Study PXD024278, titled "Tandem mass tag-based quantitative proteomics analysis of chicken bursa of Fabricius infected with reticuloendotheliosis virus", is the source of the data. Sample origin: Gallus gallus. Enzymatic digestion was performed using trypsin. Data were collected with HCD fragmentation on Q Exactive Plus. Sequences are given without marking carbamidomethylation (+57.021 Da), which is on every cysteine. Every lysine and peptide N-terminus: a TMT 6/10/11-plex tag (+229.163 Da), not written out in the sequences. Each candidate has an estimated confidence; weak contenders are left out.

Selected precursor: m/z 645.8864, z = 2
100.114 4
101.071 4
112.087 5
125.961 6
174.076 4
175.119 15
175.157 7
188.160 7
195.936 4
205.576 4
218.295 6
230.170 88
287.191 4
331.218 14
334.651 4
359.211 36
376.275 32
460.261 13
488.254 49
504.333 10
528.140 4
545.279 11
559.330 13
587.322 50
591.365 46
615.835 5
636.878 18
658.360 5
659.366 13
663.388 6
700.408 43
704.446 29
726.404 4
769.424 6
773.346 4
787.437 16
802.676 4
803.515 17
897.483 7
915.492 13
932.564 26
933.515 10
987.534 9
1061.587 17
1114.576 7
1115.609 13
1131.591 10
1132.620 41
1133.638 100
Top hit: EEVISQK (prob. 99%)
Modifications: only the fixed ones
Error: -1.1 ppm
Explained intensity: 61%
Peak labels: 376.275 [y1], 504.333 [y2], 591.365 [y3], 704.446 [y4], 803.515 [y5], 932.564 [y6], 359.211 [b1], 488.254 [b2], 587.322 [b3], 700.408 [b4], 787.437 [b5], 915.492 [b6], 769.424 [b5-18], 897.483 [b6-18], 331.218 [a1], 460.261 [a2], 559.330 [a3], 636.878 [precursor-18^2+], 101.071 [immonium Q], 230.170 [cleaved tag]